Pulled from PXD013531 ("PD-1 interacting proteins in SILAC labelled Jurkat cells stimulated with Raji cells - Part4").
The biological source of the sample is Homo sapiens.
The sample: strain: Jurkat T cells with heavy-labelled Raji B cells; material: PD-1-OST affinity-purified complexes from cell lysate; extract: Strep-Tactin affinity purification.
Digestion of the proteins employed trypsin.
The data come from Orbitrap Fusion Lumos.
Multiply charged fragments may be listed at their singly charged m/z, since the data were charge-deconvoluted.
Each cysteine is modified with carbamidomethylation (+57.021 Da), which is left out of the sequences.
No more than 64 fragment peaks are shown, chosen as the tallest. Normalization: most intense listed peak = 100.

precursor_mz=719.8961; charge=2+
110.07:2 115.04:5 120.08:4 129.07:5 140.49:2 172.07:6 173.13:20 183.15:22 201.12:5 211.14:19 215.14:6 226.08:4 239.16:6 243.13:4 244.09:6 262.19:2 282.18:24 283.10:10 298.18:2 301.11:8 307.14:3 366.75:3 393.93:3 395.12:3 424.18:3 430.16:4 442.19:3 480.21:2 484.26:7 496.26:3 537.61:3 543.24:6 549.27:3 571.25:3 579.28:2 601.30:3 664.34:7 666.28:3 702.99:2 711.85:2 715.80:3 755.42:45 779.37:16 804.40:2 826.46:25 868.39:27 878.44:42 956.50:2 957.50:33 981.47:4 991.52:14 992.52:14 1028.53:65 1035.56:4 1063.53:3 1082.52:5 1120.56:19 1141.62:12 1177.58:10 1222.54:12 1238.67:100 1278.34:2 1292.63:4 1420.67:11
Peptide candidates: {"SIPLAMAPVFEQK[+8.0142]": "99%"}
Mods: a heavy SILAC label on K13
Error: -0.3 ppm
Explained intensity: 55%
Cleavages seen: 6 of 12
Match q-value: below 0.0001
Protein: Coatomer subunit gamma-2 (COPG2, Q9UBF2)
Matched peaks: 120.08 [Imm-F]; 173.13 [a2]; 183.15 [internal IP-CO]; 201.12 [b2]; 211.14 [internal IP]; 282.18 [internal PLA]; 298.18 [b3]; 484.26 [internal PLAMA]; 601.30 [internal PVFEQ]; 755.42 [y6]; 826.46 [y7]; 957.50 [y8]; 1028.53 [y9]; 1141.62 [y10]; 1238.67 [y11]